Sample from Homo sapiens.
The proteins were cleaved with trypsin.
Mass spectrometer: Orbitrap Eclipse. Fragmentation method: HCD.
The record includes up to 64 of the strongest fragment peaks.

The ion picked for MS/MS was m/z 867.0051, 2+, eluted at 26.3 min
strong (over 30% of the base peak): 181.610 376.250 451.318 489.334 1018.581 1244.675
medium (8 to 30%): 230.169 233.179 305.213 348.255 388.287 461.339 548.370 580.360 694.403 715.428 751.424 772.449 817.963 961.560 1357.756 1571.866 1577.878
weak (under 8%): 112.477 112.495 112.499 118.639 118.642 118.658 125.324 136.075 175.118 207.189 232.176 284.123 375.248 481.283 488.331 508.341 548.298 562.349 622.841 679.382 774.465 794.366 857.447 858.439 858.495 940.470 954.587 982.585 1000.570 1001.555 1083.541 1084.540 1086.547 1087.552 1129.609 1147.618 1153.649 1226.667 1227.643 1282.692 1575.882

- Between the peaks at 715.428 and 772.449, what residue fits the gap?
  Gap: 57.021 | Match: glycine (G) | Residue mass: 57.021

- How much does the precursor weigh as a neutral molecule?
  The neutral mass is 1731.996 Da, from (m/z − 1.00728) × 2.

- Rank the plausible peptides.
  {"[TMTpro]-ALPEGPLGNEK[TMTpro]": "very strong"}

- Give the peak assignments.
  internal PEG (284.12), whole tag (305.21), a(1) (348.26), b(1) (376.25), y(1) (451.32), a(2) (461.34), y(6)^2 (481.28), b(2) (489.33), y(2)-18 (562.35), y(2) (580.36), y(9)^2 (622.84), y(10)^2 (679.38), y(3) (694.40), b(4) (715.43), y(4) (751.42), b(5) (772.45), p-17^2 (858.50), a(7) (954.59), y(6) (961.56), b(7) (982.59), y(7)-18 (1000.57), y(7)-17 (1001.56), y(7) (1018.58), y(8)-18 (1129.61), y(8) (1147.62), b(9) (1153.65), y(9)-18 (1226.67), y(9)-17 (1227.64), y(9) (1244.68), b(10) (1282.69), y(10) (1357.76)

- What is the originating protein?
  Next to BRCA1 gene 1 protein (NBR1, Q14596), residues 679 to 689.